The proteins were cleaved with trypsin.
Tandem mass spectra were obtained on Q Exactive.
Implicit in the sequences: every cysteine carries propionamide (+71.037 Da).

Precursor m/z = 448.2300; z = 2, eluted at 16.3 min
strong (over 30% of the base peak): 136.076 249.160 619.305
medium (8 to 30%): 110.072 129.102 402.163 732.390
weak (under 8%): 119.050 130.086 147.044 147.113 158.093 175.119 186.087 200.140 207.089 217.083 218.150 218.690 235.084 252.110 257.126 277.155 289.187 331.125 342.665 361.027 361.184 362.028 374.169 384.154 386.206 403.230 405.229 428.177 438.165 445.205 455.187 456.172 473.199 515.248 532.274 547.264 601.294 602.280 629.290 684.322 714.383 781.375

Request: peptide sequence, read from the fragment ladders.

In neutral form, the 2+ precursor at m/z 448.2300 has a mass of 894.445 Da.

With water plus a proton (19.018) as the starting point, the y ladder from the C-terminus reads:
y1 147.113: +128.095 = K
y2 218.150: +71.037 = A
y3 289.187: +71.037 = A
y4 403.230: +114.043 = N
y5 532.274: +129.044 = E
y6 619.305: +87.031 = S
y7 732.390: +113.085 = L/I
From: last y ion; to: whole peptide (MH+); difference: 163.06 = Y

It matches YLSENAAK, which is 894.445 Da by calculation. The mass differences alone cannot distinguish L from I.

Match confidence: 99%
Annotated peaks:
y1: 147.113
y2: 218.150
y3: 289.187
y4: 403.230
y5: 532.274
y6: 619.305
y7: 732.390
b2: 277.155
y1-H2O: 129.102
y1-NH3: 130.086
y2-H2O: 200.140
y4-NH3: 386.206
y5-NH3: 515.248
y6-H2O: 601.294
y6-NH3: 602.280
y7-H2O: 714.383
a2: 249.160
NA-CO internal: 158.093
NA internal: 186.087
SE internal: 217.083
NAA internal: 257.126
SEN internal: 331.125
SENA internal: 402.163
imm(Y): 136.076